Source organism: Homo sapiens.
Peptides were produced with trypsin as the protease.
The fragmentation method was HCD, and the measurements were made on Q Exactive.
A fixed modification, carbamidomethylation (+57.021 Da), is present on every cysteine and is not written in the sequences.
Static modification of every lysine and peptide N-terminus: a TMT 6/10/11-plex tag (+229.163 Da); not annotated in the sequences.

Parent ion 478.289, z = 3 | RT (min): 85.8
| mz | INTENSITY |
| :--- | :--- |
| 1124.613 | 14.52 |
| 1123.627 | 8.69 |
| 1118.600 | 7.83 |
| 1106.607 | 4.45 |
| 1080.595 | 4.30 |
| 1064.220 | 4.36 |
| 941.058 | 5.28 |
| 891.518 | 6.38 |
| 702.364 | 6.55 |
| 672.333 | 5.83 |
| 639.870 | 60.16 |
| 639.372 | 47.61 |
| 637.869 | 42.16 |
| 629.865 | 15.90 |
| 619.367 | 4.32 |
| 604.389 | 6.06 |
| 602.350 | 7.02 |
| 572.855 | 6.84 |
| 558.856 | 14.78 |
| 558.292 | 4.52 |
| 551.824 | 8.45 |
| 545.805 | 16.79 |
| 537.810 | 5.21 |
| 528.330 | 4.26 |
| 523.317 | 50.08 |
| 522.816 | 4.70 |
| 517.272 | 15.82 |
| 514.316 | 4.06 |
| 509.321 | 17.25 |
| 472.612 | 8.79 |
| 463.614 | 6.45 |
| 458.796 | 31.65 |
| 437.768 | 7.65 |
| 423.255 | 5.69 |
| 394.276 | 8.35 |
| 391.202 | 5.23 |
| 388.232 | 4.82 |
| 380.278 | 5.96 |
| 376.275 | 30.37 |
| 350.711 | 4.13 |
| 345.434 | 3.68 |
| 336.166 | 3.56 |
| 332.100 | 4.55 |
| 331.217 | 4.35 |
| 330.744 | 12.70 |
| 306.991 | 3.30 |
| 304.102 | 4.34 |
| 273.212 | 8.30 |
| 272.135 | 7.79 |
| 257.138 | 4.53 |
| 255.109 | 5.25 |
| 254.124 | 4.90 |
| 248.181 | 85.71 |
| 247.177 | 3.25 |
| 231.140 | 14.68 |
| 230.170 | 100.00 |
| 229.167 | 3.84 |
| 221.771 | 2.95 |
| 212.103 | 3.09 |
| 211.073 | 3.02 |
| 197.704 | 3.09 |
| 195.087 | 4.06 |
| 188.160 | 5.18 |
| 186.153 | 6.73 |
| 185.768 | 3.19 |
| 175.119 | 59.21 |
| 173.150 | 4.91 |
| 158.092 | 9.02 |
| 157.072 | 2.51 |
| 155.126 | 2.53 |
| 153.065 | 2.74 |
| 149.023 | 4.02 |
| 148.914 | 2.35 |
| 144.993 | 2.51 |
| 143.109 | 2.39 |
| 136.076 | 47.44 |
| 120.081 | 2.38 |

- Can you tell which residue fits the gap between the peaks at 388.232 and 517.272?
  The spacing of 129.040 matches glutamate (E), whose residue mass is 129.043.

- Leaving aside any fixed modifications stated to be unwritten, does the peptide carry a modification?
  No, nothing to report.

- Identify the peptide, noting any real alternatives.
  TKVEEVNR (very strong)

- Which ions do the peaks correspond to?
  175.119 -> y1; 388.232 -> y3; 517.272 -> y4; 551.824 -> y7^2+; 331.217 -> b1; 394.276 -> b3^2+; 458.796 -> b4^2+; 523.317 -> b5^2+; 572.855 -> b6^2+; 158.092 -> y1-NH3; 272.135 -> y2-NH3; 514.316 -> b5-H2O^2+; 472.612 -> prec-NH3^3+; 230.170 -> whole tag

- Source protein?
  FYVE and coiled-coil domain-containing protein 1 (FYCO1, Q9BQS8), residues 415 to 422.